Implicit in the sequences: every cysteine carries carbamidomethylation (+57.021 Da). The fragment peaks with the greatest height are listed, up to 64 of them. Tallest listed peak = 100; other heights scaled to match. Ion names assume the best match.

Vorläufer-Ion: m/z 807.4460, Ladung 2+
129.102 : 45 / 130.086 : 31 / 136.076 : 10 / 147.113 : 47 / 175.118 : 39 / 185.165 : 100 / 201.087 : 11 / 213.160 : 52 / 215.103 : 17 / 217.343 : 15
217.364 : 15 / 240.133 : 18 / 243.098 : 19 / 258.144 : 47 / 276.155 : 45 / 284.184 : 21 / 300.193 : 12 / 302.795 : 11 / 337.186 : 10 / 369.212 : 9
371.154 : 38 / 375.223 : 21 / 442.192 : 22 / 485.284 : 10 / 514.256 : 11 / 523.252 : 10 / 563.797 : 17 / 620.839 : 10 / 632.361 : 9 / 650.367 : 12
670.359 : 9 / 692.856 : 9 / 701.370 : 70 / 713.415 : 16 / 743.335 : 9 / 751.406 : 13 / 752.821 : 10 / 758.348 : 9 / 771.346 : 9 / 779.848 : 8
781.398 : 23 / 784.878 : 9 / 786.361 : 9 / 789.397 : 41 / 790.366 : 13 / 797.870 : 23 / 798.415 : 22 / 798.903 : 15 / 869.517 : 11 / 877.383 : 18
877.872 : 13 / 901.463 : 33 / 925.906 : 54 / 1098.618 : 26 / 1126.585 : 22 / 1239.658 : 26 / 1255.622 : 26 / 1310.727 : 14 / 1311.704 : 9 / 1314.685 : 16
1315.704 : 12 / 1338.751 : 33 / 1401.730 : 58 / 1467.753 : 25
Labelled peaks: {"a2": 185.165, "y12++": 701.370, "y12": 1401.730, "b2": 213.160, "y2-H2O": 258.144, "y1": 147.113, "y2": 276.155, "y1-H2O": 129.102, "b12": 1338.751, "b8": 901.463, "y1-NH3": 130.086, "y9": 1098.618, "b11": 1239.658, "b13": 1467.753, "b10": 1126.585, "y3": 375.223, "b10++": 563.797, "y6": 713.415, "y11": 1314.685, "b3": 300.193, "y7": 869.517, "y12-NH3++": 692.856, "b4-H2O": 369.212}
Match: LVSSETQRPQLVEK, almost certain
Modifications: none; Calculated mass: 1612.8784 Da; Organism: Mus musculus; Neutral mass: 1612.877 Da; Residues the ladder does not order: L1-V2, S4-E5, T6-Q7, P9-Q10

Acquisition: The material is from Mus musculus. Protease used: trypsin. Precursors were fragmented using HCD.